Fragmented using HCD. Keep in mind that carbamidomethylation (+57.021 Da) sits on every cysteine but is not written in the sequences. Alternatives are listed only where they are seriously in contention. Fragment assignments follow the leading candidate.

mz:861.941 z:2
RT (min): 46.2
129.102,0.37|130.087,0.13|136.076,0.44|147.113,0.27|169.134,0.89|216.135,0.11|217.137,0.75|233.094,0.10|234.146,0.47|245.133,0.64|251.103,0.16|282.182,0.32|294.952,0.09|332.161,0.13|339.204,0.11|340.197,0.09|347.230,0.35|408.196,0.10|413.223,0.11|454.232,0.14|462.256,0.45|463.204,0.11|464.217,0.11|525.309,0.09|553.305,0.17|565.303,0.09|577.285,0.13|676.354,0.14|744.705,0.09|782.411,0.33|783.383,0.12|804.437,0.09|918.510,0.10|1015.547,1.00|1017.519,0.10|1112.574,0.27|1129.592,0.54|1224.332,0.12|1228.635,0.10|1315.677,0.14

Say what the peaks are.
147.113 y(1), 234.146 y(2), 347.230 y(3), 462.256 y(4), 577.285 y(5), 676.354 y(6), 1015.547 y(9), 1129.592 y(10), 565.303 y(10)++, 1315.677 y(12), 245.133 b(2), 408.196 b(3), 129.102 y(1)-H2O, 130.087 y(1)-NH3, 216.135 y(2)-H2O, 1112.574 y(10)-NH3, 217.137 a(2), 233.094 YS-H2O internal, 251.103 YS internal, 340.197 PNK internal, 464.217 YSVN internal, 136.076 Y immonium

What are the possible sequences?
- LMYSVNPNKVDDLSK [confident, 99%]

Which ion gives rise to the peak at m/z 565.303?
The peak at m/z 565.303 comes from y(10)++, that is, the last 10 residues (NPNKVDDLSK), charge 2+.

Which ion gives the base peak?
The ion y(9) accounts for m/z 1015.547: the last 9 residues (PNKVDDLSK), charge 1+.

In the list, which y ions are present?
y1, y2, y3, y4, y5, y6, y9, y10 and y12.

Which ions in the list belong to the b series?
b2 and b3.